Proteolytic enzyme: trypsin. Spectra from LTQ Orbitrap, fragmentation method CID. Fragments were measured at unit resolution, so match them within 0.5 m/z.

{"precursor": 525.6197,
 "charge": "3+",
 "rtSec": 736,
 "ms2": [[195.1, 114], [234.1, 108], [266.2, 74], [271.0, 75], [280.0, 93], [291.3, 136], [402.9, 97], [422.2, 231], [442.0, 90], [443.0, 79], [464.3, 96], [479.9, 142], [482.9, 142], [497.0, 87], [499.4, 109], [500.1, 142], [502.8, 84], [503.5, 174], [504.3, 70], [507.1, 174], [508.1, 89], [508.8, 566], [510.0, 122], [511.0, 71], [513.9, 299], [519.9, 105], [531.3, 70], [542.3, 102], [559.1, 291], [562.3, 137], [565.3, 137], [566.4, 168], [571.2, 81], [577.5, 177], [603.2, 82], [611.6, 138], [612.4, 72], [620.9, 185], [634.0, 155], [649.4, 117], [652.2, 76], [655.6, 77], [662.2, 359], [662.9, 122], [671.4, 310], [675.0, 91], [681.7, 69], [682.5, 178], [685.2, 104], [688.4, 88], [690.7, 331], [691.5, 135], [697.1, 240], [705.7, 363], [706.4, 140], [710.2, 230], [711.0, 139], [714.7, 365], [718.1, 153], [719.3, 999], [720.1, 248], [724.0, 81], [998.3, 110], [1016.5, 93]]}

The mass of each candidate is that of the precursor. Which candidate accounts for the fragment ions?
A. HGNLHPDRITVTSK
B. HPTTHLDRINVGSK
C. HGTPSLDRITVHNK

A, which is HGNLHPDRITVTSK.

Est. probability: 99%
Assignments:
- b(2), 195.1
- y(2), 234.1
- y(7)²⁺, 402.9
- b(4), 422.2
- b(8)²⁺, 464.3
- y(9)²⁺, 508.8
- parent-H2O³⁺, 519.9
- a(5), 531.3
- b(5)-NH3, 542.3
- b(5), 559.1
- b(10)²⁺, 571.2
- y(10)²⁺, 577.5
- b(11)²⁺, 620.9
- y(11)²⁺, 634.0
- b(12)²⁺, 671.4
- y(12)²⁺, 690.7
- b(13)²⁺, 714.7
- y(13)²⁺, 719.3
- y(9), 1016.5